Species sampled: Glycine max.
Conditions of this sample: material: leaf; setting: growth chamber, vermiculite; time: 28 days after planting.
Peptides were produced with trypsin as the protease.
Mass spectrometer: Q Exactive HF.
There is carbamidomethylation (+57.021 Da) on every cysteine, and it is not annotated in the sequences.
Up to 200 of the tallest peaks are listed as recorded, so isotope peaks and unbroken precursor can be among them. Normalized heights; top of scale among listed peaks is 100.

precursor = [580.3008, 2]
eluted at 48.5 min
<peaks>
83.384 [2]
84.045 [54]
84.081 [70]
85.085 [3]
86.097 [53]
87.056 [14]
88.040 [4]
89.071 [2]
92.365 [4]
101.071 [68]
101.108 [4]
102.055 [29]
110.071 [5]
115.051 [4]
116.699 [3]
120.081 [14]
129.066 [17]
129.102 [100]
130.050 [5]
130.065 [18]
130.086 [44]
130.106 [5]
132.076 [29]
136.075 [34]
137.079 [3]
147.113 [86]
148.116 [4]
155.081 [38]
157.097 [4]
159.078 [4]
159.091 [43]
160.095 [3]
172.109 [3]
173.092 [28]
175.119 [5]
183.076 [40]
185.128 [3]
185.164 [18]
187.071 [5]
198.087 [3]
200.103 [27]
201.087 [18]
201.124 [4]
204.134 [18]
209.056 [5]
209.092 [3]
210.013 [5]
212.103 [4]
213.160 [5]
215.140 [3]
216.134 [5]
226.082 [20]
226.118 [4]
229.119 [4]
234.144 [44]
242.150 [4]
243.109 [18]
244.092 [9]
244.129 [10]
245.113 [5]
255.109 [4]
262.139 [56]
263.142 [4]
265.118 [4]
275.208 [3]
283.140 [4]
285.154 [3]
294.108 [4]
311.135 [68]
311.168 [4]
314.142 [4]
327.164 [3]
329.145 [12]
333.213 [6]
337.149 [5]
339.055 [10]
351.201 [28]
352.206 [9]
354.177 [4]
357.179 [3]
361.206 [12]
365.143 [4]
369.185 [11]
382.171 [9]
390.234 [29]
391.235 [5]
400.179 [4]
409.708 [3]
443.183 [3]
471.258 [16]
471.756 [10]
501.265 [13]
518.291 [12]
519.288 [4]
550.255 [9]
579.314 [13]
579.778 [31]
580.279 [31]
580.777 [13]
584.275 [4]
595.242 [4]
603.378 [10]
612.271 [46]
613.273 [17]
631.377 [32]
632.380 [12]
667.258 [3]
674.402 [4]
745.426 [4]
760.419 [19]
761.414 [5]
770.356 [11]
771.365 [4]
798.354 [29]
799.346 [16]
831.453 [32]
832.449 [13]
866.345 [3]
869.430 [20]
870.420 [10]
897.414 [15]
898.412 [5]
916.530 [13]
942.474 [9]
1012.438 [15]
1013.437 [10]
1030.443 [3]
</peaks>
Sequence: EAQAELQGVSK
Estimated confidence: high
Runners-up: nothing close
Mods: none; Chemical formula: C48H82N14O19; Calculated mass: 1158.5881 Da; Mass error: -0.9 ppm; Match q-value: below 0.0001; Residues the ladder does not order: E1-A2
Assigned peaks: imm(E-H2O) at 84.045; imm(K-NH3) at 84.081; imm(K-NH3) M+1 at 85.085; imm(L/I) at 86.097; imm(Q) at 101.071; imm(K) at 101.108; a1 at 102.055; y1-H2O at 129.102; y1-NH3 at 130.086; y1 at 147.113; y1 M+1 at 148.116; a2 at 173.092; b2-H2O at 183.076; b2 at 201.087; y2-H2O at 216.134; internal GVS-H2O at 226.118; y2 at 234.144; internal GVS at 244.129; internal QGV at 285.154; b3-H2O at 311.135; b3 at 329.145; y3 at 333.213; b4-H2O at 382.171; y4 at 390.234; y4 M+1 at 391.235; b4 at 400.179; y9-H2O++ at 471.258; y9-H2O++ M+1 at 471.756; y5-NH3 at 501.265; y5 at 518.291; y6 at 631.377; y6 M+1 at 632.380; y7 at 760.419; y8 at 831.453; y8 M+1 at 832.449